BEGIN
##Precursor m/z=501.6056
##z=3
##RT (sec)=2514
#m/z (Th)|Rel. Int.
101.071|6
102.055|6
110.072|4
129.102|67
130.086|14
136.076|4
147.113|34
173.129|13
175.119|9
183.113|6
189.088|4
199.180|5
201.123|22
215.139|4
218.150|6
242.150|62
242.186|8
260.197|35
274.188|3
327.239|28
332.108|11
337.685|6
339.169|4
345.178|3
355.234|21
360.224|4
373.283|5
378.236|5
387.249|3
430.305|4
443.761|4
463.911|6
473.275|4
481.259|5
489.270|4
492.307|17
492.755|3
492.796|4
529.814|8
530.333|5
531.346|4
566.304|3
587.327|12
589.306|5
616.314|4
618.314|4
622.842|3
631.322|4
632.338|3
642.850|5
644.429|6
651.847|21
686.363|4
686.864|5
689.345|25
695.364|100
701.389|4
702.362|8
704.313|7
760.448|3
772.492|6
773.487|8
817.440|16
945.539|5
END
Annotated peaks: 147.113 = y(1) +K, 218.150 = y(2) +A, 360.224 = y(4) +AA, 489.270 = y(5) +E, 618.314 = y(6) +E, 689.345 = y(7) +A, 345.178 = y(7)(2+), 817.440 = y(8) +K, 945.539 = y(9) +K, 473.275 = y(9)(2+), 529.814 = y(10)(2+) +L, 587.327 = y(11)(2+) +D, 651.847 = y(12)(2+) +E, 695.364 = y(13)(2+) +S, 463.911 = y(13)(3+), 201.123 = b(2) +IS, 129.102 = y(1)-H2O, 130.086 = y(1)-NH3, 183.113 = b(2)-H2O, 173.129 = a(2), 242.186 = int(LK), 332.108 = int(SED), 102.055 = imm E
Call: ISEDLKKAEEAAAK
Confidence: 99%
Mods: none
Elemental formula: C64H111N17O24
Mass error: -2.5 ppm
Share of listed intensity explained: 54%
Bond coverage: 12 of 13
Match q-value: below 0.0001
Neutral mass: 1501.795 Da

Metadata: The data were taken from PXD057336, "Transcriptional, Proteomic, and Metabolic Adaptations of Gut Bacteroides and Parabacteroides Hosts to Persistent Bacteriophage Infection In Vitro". The digesting enzyme was trypsin. Instrument used: Orbitrap Exploris 480. Fragmentation used: HCD.